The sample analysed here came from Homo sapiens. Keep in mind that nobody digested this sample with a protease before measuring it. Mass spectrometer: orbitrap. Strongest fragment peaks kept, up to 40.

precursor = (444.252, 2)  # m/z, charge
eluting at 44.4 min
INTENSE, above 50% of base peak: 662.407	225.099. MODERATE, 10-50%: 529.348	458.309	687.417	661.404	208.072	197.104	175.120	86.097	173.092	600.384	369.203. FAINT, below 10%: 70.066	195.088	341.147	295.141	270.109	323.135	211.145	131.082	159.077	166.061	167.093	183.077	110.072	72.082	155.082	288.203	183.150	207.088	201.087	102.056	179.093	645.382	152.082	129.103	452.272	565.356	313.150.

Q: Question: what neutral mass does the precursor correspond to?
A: The expression (m/z − 1.00728) × 2 evaluates to 886.489 Da.

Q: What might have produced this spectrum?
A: EASAAGLIR
Estimated confidence: almost certain, 99%
Not ruled out: none close

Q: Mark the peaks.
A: 529.348 is y5; 458.309 is y4; 687.417 is y7; 175.120 is y1; 86.097 is imm L/I; 173.092 is a2; 600.384 is y6; 341.147 is b4-H2O; 270.109 is b3-H2O; 183.077 is b2-H2O; 288.203 is y2; 201.087 is b2; 102.056 is a1

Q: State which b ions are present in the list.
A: b2.

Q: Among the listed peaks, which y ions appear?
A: y1, y2, y4, y5, y6 and y7.

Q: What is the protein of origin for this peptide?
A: Dipeptidyl peptidase 3 (DPP3, Q9NY33), residues 690 to 698.